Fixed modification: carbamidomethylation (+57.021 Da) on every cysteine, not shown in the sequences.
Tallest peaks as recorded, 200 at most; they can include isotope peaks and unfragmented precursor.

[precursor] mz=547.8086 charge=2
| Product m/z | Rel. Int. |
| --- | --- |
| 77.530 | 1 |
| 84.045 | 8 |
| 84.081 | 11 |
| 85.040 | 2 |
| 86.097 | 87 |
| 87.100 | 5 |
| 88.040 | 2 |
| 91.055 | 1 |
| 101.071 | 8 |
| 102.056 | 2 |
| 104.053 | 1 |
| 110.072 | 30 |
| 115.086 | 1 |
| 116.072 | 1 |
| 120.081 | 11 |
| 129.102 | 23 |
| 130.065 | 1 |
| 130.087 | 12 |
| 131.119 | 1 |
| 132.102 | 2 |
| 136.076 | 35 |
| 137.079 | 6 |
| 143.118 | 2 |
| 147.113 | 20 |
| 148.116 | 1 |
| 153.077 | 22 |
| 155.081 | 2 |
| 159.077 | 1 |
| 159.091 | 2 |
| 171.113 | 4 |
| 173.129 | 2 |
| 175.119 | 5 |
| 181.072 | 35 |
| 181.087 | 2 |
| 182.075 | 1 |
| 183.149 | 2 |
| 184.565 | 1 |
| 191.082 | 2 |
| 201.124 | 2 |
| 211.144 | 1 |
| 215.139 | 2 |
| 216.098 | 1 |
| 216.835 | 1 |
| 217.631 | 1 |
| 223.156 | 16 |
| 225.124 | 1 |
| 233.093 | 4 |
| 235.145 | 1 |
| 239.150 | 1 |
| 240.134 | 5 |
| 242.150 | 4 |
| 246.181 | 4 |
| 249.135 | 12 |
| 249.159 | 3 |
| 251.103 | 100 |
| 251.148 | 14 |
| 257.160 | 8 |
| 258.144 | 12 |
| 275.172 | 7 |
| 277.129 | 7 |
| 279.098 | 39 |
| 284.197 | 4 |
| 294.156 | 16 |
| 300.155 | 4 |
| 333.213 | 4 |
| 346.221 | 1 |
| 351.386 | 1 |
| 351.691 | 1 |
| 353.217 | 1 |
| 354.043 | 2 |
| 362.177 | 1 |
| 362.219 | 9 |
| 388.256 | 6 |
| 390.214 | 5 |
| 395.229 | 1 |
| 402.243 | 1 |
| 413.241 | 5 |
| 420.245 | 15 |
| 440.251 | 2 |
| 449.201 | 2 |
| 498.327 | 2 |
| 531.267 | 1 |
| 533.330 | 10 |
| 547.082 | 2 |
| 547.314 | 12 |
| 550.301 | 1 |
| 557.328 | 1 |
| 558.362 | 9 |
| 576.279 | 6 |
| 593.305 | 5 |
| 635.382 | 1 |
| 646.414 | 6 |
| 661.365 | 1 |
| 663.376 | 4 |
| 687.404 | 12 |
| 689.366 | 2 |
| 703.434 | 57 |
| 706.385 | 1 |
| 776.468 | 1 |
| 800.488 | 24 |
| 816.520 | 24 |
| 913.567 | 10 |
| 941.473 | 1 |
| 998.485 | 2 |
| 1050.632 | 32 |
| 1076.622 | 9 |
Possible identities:
- DYIGLISSVK, probability 99%
Modifications: none; Molecular formula: C50H83N11O16; Calculated monoisotopic mass: 1093.6019 Da; Error: +0.7 ppm; Cleavages seen: 8 of 9; Taxon: Nematostella vectensis; Measured neutral mass: 1093.603 Da
Labelled peaks:
y1	147.113
y2	246.181
y3	333.213
y4	420.245
y5	533.330
y6	646.414
y7	703.434
y8	816.520
b2	279.098
b4	449.201
y1-H2O	129.102
y1-NH3	130.087
a1	88.040
a2	251.103
int. IG-CO	143.118
int. IG	171.113
int. IS-CO	173.129
int. IS	201.124
int. IGL	284.197
imm(K-NH3)	84.081
imm(L/I)	86.097
imm(Y)	136.076
imm(L/I) iso1	87.100
imm(Y) iso1	137.079
y1 iso1	148.116

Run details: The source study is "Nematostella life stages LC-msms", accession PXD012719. This sample is of Nematostella vectensis origin. The digest was prepared with trypsin. Acquisition was done on Q Exactive. The peak lists were processed by MaxQuant, which moves fragments of known charge to their 1+ m/z.